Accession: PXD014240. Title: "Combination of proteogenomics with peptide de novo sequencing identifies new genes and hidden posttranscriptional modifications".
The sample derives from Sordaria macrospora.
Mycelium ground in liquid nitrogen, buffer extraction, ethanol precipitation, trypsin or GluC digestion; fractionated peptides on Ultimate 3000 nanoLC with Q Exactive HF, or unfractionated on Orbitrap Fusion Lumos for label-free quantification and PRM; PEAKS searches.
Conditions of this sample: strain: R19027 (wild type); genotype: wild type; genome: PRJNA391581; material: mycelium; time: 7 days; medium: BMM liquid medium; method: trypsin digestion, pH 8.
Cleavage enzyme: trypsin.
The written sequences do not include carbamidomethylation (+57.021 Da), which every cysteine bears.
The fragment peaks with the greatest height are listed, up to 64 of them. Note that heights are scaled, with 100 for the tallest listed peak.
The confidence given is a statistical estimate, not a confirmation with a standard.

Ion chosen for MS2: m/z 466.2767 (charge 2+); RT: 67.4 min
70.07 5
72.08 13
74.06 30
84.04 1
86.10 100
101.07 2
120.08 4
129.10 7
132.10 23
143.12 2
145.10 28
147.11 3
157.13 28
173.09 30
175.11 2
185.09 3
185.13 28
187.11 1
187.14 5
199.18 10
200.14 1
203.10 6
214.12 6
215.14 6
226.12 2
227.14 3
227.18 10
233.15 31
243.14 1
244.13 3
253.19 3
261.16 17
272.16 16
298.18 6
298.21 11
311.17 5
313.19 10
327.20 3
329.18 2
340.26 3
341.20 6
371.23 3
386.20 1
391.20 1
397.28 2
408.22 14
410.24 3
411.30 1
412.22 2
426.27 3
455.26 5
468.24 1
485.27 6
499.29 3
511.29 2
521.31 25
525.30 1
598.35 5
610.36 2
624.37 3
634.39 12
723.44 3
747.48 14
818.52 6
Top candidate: TAVVNLTTL
P(correct): 99%
Modifications: none; Chemical formula: C41H74N10O14; Precursor mass error: +0.3 ppm; Explained intensity: 56%; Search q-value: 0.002; Taxon: Sordaria macrospora
Ions assigned:
ion	m/z
imm. V	72.08
a1	74.06
imm. L/I	86.10
y1	132.10
a2	145.10
b2	173.09
TT-CO internal	175.11
TT-H2O internal	185.09
TT internal	203.10
VN internal	214.12
y2-H2O	215.14
y2	233.15
b3	272.16
NLT-H2O internal	311.17
VVN internal	313.19
VNL internal	327.20
NLT internal	329.18
b4	371.23
VVNL internal	426.27
b5-NH3	468.24
b5	485.27
b6	598.35